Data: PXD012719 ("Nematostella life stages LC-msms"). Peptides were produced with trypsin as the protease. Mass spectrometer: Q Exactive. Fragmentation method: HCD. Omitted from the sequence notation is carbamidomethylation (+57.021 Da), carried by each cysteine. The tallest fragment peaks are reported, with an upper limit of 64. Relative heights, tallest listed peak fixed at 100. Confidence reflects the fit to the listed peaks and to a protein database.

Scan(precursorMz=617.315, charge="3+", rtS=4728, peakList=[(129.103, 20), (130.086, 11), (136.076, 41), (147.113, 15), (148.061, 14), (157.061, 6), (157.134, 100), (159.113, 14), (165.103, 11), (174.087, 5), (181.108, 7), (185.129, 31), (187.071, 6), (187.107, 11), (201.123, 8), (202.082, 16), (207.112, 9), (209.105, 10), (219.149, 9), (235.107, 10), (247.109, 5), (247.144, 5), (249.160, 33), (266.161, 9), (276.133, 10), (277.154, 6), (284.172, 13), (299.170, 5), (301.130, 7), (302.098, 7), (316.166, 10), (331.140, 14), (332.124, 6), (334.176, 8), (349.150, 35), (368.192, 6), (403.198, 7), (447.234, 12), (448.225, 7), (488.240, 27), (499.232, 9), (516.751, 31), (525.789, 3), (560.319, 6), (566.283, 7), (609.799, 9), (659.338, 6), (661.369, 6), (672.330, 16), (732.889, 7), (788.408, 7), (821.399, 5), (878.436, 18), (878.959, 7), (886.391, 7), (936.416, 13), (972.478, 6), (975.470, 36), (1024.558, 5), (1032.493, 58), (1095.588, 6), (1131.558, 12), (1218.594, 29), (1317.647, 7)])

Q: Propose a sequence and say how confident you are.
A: AINSFVSVGPGCTIYHK (99%)

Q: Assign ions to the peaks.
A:
| m/z | ion |
|---|---|
| 157.134 | a2 |
| 1032.493 | y9 |
| 136.076 | imm(Y) |
| 975.470 | y8 |
| 349.150 | int(NSF) |
| 249.160 | int(IY-CO) |
| 185.129 | b2 |
| 516.751 | y9 2+ |
| 1218.594 | y11 |
| 488.240 | y8 2+ |
| 129.103 | y1-H2O |
| 202.082 | int(NS) |
| 147.113 | y1 |
| 331.140 | int(NSF-H2O) |
| 159.113 | int(VS-CO) |
| 284.172 | y2 |
| 447.234 | y3 |
| 1131.558 | y10 |
| 130.086 | y1-NH3 |
| 187.107 | int(VS) |
| 316.166 | int(SFV-H2O) |
| 235.107 | int(SF) |
| 207.112 | int(SF-CO) |
| 609.799 | y11 2+ |
| 266.161 | y2-H2O |
| 219.149 | int(FV-CO) |
| 334.176 | int(SFV) |
| 301.130 | int(YH) |
| 1317.647 | y12 |
| 566.283 | y10 2+ |
| 659.338 | y12 2+ |
| 277.154 | int(IY) |
| 368.192 | b4-H2O |
| 560.319 | y4 |
| 661.369 | y5 |
| 299.170 | b3 |
| 247.144 | int(FV) |
| 174.087 | int(NS-CO) |
| 821.399 | y6 |

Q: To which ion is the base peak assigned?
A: Ion a2 is the peak at m/z 157.134: the first 2 residues (AI), charge 1+, minus CO.

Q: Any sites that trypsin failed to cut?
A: The peptide contains none.

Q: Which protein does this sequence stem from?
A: GST C-terminal domain-containing protein (NEMVEDRAFT_v1g247826, A7SWL2), residues 105 to 121.